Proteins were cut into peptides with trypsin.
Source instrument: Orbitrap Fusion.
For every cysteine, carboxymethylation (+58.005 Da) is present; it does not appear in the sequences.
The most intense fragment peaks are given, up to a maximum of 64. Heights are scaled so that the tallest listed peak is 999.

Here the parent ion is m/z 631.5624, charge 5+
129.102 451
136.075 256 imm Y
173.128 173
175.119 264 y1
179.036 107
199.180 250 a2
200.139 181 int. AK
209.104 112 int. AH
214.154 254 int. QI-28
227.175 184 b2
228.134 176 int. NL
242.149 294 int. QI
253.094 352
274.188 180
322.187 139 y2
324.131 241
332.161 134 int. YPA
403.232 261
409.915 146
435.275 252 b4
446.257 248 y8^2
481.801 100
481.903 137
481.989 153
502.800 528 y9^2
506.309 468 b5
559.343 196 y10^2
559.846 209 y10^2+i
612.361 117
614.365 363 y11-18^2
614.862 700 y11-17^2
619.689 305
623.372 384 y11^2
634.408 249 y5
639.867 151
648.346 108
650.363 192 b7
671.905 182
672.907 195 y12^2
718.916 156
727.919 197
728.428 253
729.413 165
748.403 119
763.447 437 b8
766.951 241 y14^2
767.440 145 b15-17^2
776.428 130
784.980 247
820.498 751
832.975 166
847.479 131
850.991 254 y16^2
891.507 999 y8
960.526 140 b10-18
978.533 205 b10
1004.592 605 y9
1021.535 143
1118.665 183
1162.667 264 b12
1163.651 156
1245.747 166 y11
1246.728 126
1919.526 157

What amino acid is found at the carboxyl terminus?
It is arginine (R).

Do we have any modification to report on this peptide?
None.

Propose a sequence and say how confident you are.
{"LIAHAGSLTNLAKYPASTVQILGAEKALFR": "near certain"}

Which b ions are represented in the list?
b2, b4, b5, b7, b8, b10 and b12.

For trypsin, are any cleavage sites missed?
It contains 2, located after K13 and K26.

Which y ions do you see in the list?
y1, y2, y5, y8, y9, y10, y11, y12, y14 and y16.

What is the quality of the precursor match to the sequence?
m/z calculated: 631.5615. Resulting error: +1.5 ppm.